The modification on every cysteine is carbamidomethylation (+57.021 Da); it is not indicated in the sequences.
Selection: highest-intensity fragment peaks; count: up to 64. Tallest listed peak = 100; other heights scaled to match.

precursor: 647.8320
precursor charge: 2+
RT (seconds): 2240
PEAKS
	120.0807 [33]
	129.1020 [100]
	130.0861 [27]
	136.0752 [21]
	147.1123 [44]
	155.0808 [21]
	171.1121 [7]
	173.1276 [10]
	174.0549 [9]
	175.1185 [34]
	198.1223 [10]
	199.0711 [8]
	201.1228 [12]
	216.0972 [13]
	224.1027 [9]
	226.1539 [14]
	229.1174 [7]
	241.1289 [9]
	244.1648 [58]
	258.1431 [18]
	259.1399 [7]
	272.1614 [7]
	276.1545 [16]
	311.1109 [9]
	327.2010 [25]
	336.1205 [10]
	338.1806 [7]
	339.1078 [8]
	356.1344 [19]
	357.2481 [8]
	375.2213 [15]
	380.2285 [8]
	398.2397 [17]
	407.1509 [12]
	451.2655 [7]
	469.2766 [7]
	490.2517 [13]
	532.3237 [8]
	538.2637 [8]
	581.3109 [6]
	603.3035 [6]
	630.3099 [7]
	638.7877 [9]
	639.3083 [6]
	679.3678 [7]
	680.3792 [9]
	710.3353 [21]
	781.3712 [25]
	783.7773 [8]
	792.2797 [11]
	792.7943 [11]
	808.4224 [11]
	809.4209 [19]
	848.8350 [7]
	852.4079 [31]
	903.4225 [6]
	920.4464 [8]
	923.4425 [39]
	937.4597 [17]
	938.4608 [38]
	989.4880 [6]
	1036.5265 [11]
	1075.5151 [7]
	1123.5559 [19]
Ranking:
* [Carbamyl]-KSLAAAGYDVEK | high
PTMs: carbamylation on the N-terminus
Elemental formula: C56H91N15O20
Calculated mass: 1293.6565 Da
Bond coverage: 10 of 11
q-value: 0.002
Source protein: Histone H1.1 (H1-1, P43275)
Residues: 66-77
Taxon: Mus musculus
Stretches of unproven order: G7-Y8
Fragment annotation: y1-H2O 129.1020, y1 147.1123, y9 923.4425, y8 852.4079, y1-NH3 130.0861, int. LAAA 327.2010, y7 781.3712, y6 710.3353, immonium Y 136.0752, y11 1123.5559, y2-H2O 258.1431, y2 276.1545, y3 375.2213, y4 490.2517, y10 1036.5265, int. GYD 336.1205, b2-H2O 241.1289, b9 920.4464, b2 259.1399, int. SLA 272.1614, b9-NH3 903.4225

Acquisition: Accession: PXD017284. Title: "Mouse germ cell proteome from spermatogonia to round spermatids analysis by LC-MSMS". Species sampled: Mus musculus. Sample details: material: male germ cells; fraction: fraction 1. Protease: trypsin. Acquisition: HCD on Q Exactive HF.